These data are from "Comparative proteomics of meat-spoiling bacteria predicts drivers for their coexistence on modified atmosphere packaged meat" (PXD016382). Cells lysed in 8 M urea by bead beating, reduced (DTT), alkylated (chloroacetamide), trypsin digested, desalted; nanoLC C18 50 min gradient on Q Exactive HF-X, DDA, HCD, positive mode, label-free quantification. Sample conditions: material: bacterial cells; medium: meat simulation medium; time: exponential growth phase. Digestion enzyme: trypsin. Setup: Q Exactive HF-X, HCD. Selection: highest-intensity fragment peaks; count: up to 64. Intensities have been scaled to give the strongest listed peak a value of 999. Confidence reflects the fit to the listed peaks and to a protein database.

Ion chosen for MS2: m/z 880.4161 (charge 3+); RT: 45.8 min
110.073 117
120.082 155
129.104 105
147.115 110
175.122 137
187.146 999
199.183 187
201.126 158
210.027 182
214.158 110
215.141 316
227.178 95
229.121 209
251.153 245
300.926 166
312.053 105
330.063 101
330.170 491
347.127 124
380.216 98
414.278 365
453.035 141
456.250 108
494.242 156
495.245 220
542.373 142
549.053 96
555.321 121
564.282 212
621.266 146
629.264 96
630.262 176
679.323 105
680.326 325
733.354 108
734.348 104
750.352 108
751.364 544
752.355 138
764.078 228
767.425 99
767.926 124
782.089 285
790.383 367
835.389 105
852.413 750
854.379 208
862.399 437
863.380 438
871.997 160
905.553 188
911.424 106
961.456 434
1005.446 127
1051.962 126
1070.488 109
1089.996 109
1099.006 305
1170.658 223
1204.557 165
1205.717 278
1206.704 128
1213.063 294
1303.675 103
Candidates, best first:
1. TIDLGW[Dioxidation]TISDEDKQNTPEPYER (prob. 40%)
2. other (prob. 60%)
Observed mass: 2638.226 Da
Interpreted peaks:
| m/z | ion |
|---|---|
| 187.146 | a2 |
| 330.170 | b3 |
| 961.456 | y16++ |
| 790.383 | y6 |
| 680.326 | y11-NH3++ |
| 215.141 | b2 |
| 1099.006 | y18++ |
| 1213.063 | y20++ |
| 564.282 | y4 |
| 854.379 | y14++ |
| 1204.557 | y20-NH3++ |
| 494.242 | y8-H2O++ |
| 175.122 | y1 |
| 1089.996 | y18-H2O++ |
| 1070.488 | y17++ |